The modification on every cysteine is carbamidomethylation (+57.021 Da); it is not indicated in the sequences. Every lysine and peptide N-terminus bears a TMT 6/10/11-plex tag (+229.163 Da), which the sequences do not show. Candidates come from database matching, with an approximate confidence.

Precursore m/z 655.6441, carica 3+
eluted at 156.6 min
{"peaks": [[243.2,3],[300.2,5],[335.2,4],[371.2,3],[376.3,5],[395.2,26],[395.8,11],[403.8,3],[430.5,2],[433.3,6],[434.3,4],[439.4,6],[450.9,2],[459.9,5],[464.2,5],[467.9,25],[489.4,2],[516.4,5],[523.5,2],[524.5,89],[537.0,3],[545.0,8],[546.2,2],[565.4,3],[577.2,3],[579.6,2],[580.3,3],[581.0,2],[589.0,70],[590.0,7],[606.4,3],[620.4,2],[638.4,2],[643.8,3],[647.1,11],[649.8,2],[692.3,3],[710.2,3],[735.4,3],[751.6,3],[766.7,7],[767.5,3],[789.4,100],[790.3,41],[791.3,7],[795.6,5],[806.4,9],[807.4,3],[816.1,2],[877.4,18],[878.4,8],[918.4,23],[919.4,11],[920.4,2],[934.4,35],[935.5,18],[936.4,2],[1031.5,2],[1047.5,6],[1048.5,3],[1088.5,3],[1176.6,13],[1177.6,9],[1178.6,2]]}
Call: FGGDEAAGLEPDLECR, probability 99%
Modifications: only the fixed ones; Chemical formula: C80[13C]4H130N21[15N]O30S; Monoisotopic mass: 1963.9148 Da; Cleavages seen: 11 of 15; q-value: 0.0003; Source protein: Alanine--tRNA ligase, cytoplasmic (Aars1, P50475); Neutral mass: 1963.910 Da; Termini: one end was not made by the enzyme; Residues the ladder does not order: F1-D4, C15-R16
Peak labels: y2 335.2, y6++ 395.2, y3 464.2, b8++ 467.9, y8++ 516.4, b9++ 524.5, y9++ 545.0, y4 577.2, b10++ 589.0, b4 606.4, y5 692.3, b5 735.4, y6 789.4, y6 iso1 790.3, b6 806.4, b6 iso1 807.4, b7 877.4, b7 iso1 878.4, y7 918.4, y7 iso1 919.4, b8 934.4, b8 iso1 935.5, y8 1031.5, b9 1047.5, b9 iso1 1048.5, y9 1088.5, b10 1176.6, b10 iso1 1177.6

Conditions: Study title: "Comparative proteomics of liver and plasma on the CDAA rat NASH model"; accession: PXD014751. Source species: Rattus norvegicus. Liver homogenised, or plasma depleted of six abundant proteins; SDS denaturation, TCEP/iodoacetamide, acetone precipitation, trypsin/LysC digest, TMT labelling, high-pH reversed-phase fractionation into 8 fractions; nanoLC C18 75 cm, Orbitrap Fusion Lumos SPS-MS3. Recorded for this sample: strain: Han Wistar (RjHan:WI); time: 12 weeks on diet; diet: CDAA and CSAA animals mixed in one TMT plex. The protease used was trypsin. Fragmentation was carried out by CID, with Orbitrap Fusion Lumos as the instrument. Fragment m/z values are accurate only to about 0.5.